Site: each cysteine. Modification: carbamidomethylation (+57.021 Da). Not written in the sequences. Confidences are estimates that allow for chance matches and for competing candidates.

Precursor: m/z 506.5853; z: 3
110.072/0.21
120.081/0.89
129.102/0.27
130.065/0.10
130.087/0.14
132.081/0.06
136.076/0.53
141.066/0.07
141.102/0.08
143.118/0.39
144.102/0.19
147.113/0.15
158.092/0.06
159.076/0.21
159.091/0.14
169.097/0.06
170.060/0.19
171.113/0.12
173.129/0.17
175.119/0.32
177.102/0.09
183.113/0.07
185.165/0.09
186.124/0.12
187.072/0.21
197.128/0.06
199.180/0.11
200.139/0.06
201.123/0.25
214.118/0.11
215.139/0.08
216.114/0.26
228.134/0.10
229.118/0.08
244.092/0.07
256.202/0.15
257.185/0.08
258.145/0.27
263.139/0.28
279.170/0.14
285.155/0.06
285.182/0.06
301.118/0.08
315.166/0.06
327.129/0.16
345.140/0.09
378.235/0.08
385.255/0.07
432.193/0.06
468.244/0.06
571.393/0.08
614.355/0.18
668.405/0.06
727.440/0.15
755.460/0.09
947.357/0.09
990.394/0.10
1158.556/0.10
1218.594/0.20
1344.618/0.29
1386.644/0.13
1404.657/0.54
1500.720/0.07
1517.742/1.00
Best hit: LGEYGFQNALIVR with a calcium ion in place of two protons (+37.947 Da) (unlocalised)
Posterior probability: 0.30
Observed mass: 1516.734 Da
Peak assignments: y(1) (175.119), y(5) (571.393), y(12) (1404.657), b(2) (171.113), b(8) (947.357), y(1)-NH3 (158.092), y(6)-NH3 (668.405), y(12)-H2O (1386.644), a(2) (143.118), precursor (1517.742), imm F (120.081), imm Y (136.076)

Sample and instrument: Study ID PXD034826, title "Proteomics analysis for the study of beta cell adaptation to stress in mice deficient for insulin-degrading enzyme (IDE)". Sample: Mus musculus. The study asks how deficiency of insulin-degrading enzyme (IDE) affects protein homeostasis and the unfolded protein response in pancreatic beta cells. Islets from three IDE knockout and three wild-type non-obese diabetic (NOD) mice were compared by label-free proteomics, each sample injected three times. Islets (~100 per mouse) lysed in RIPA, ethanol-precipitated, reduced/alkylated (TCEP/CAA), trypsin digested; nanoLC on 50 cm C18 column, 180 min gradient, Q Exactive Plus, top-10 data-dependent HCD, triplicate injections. Conditions of this sample: strain: NOD; material: pancreatic islets. The sample was digested using trypsin. Processing: isotope clusters collapsed and converted to charge 1; other peaks left as measured.